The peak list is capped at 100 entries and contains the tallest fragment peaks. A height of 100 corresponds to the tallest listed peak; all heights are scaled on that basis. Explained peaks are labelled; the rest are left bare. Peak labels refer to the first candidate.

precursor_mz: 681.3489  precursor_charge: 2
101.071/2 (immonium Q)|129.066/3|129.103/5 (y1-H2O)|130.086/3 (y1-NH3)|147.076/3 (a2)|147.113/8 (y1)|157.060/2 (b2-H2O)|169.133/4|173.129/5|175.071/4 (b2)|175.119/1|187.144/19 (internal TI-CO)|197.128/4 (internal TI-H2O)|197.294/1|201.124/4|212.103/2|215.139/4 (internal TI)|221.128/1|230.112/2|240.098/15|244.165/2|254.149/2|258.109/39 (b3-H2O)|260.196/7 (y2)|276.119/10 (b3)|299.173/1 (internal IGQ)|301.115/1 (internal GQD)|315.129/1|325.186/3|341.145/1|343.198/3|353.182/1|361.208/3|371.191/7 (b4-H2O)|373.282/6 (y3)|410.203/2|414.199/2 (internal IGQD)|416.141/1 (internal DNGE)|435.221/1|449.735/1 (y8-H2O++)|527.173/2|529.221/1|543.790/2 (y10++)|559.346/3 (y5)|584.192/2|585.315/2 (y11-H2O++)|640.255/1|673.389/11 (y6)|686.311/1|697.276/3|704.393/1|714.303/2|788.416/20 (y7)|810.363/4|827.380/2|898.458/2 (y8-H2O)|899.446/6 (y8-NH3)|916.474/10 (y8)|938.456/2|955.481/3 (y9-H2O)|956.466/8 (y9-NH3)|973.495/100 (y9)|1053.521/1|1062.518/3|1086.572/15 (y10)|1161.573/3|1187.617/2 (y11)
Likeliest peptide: SSTIGQDNGEILK
Certainty: 0.99
Could also be: none
PTMs: none; Formula: C56H96N16O23; Precursor error: -0.1 ppm; Bond coverage: 10 of 12; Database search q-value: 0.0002; Protein: V-type proton ATPase subunit C (SMACR_08457, A0A8S8ZI23); Protein positions: 26-38; Species: Sordaria macrospora

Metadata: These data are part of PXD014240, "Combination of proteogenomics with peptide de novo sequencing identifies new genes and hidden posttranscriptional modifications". This sample is of Sordaria macrospora origin. Recorded for this sample: strain: R19027 (wild type); genotype: wild type; genome: PRJNA391581; material: mycelium; time: 7 days; medium: BMM liquid medium; method: trypsin digestion, pH 8. Proteins were subjected to digestion with trypsin.